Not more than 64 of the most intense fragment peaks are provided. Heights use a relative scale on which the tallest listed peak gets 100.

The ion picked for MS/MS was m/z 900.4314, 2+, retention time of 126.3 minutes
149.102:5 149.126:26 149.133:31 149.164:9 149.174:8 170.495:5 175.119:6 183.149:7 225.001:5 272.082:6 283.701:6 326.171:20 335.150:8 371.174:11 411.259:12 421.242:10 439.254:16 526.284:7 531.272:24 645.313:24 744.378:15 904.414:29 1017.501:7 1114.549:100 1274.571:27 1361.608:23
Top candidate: (pyro)-QLTLSC(cam)PLC(cam)VNPVC(cam)R
Estimated confidence: 99%
Other contenders: n/a
Modified residues: cyclisation to pyroglutamate on the N-terminus, carbamidomethylation on C6, carbamidomethylation on C9 and carbamidomethylation on C14
Monoisotopic mass: 1798.8528 Da
Matched intensity: 76%
Bond coverage: 11 of 14
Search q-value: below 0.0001
Measured neutral mass: 1798.848 Da
Order not fixed by the main ion series: Q1-T3, P12-V13
Peak identities:
mz,ion
175.119,y_1+
326.171,b_3+
335.150,y_2+
371.174,internal C(cam)PL
411.259,a_4+
421.242,b_4-H2O+
439.254,b_4+
526.284,b_5+
531.272,y_4+
645.313,y_5+
744.378,y_6+
904.414,y_7+
1017.501,y_8+
1114.549,y_9+
1274.571,y_10+
1361.608,y_11+

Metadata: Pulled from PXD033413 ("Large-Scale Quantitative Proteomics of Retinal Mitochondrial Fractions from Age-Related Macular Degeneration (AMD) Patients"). The specimen is from Homo sapiens. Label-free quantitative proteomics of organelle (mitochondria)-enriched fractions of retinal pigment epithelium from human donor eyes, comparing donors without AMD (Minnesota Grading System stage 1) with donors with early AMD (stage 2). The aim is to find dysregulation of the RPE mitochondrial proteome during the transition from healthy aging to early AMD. Protease: trypsin. The peptides were measured on Orbitrap Fusion Lumos.